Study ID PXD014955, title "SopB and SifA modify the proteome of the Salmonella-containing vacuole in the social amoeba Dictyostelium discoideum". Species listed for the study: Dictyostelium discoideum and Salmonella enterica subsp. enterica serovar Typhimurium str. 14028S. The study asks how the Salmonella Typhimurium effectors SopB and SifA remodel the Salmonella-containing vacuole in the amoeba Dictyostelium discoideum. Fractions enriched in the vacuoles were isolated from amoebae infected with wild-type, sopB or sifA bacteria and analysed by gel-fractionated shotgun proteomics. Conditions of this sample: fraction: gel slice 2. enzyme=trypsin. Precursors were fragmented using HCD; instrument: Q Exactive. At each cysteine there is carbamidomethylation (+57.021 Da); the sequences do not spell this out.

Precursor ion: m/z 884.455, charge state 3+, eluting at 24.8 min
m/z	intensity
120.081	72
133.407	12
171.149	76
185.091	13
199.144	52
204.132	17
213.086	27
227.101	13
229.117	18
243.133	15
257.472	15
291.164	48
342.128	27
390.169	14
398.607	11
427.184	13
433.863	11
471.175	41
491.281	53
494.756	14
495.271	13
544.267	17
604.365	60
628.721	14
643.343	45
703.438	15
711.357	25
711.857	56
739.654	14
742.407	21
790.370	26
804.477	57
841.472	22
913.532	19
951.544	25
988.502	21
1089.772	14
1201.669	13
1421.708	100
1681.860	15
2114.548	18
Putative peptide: VVFGPELVM(+15.99)LEPDEEFTVLSLSGK (99%)
Mods: oxidation on M9; Molecular formula: C121H191N25O39S; Calculated monoisotopic mass: 2650.3452 Da; Explained intensity: 66%; Bonds covered: 12 of 23; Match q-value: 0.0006; Residues the ladder does not order: F3-L7, L10-E11, P12-E15, S20-L21, G23-K24
Annotated peaks:
120.081	72	immonium F
133.407	12	?
171.149	76	a2
185.091	13	int(PD-CO)
199.144	52	b2
204.132	17	y2
213.086	27	int(PD)
227.101	13	int(PE)
229.117	18	?
243.133	15	int(EL)
257.472	15	?
291.164	48	y3
342.128	27	int(EPD)
390.169	14	int(M(+15.99)LE)
398.607	11	?
427.184	13	?
433.863	11	?
471.175	41	?
491.281	53	y5
494.756	14	?
495.271	13	?
544.267	17	?
604.365	60	y6
628.721	14	?
643.343	45	?
703.438	15	y7
711.357	25	y13++
711.857	56	?
739.654	14	?
742.407	21	b7
790.370	26	?
804.477	57	y8
841.472	22	b8
913.532	19	?
951.544	25	y9
988.502	21	b9
1089.772	14	?
1201.669	13	?
1421.708	100	y13
1681.860	15	?
2114.548	18	?